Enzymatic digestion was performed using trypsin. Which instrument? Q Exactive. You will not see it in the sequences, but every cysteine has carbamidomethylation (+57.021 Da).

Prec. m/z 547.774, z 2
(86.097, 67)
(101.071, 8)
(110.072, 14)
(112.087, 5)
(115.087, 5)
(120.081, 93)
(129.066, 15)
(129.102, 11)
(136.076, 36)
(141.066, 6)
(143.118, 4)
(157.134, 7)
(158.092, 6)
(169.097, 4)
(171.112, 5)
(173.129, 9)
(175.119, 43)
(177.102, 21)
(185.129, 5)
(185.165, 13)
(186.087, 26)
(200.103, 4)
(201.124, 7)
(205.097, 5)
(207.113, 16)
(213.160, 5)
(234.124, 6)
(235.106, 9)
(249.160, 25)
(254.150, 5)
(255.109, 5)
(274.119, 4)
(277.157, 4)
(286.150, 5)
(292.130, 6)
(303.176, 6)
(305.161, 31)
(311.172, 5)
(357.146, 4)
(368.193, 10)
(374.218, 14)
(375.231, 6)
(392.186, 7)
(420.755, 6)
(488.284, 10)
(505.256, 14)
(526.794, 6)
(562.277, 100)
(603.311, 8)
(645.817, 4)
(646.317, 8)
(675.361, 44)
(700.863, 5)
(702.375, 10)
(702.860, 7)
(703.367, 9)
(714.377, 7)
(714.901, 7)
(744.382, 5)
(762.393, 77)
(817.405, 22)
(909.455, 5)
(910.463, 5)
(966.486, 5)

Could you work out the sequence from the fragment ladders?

Taking the precursor at m/z 547.774 with its charge of 2+, we get a neutral mass of 1093.533 Da.

From a start of water plus a proton (19.018), the y ions read from the C-terminal end:
y1 175.119: +156.101 = R
y2 303.176: +128.057 = Q
y3 374.218: +71.042 = A
y4 505.256: +131.038 = M
y5 562.277: +57.021 = G
y6 675.361: +113.084 = L/I
y7 762.393: +87.032 = S
y8 909.455: +147.062 = F
y9 966.486: +57.031 = G
Spacing between the final y ion and MH+: 128.05 = tentatively Q, or A + G, order unknown

From a start of one proton (1.007), the b ions read from the N-terminal end:
b? 129.066: +128.059 = tentatively Q, or A + G, order unknown
b? 186.087: +57.021 = G

That gives {128.059}GFSLGMAQR; these steps do not settle the rest. Mass does not tell L from I, so L stands for either.

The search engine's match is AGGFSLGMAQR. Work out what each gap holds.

AG accounts for the 128.059 gap (calc. 128.059).
Calculated mass 1093.534 Da; observed 1093.533 Da.

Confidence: 0.99
Matched peaks: 86.097 -> Imm-L/I; 101.071 -> a2+; 112.087 -> Imm-R-NH3; 120.081 -> Imm-F; 129.066 -> b2+; 143.118 -> int(LG-CO); 158.092 -> a3+; 171.112 -> int(LG); 173.129 -> int(SL-CO); 175.119 -> y1+; 177.102 -> int(GF-CO); 186.087 -> b3+; 200.103 -> int(AQ); 201.124 -> int(SL); 205.097 -> int(GF); 207.113 -> int(FS-CO); 235.106 -> int(FS); 274.119 -> int(GFS-H2O); 286.150 -> y2-NH3+; 292.130 -> int(GFS); 303.176 -> y2+; 374.218 -> y3+; 505.256 -> y4+; 562.277 -> y5+; 675.361 -> y6+; 744.382 -> y7-H2O+; 762.393 -> y7+; 909.455 -> y8+; 910.463 -> y8+ M+1; 966.486 -> y9+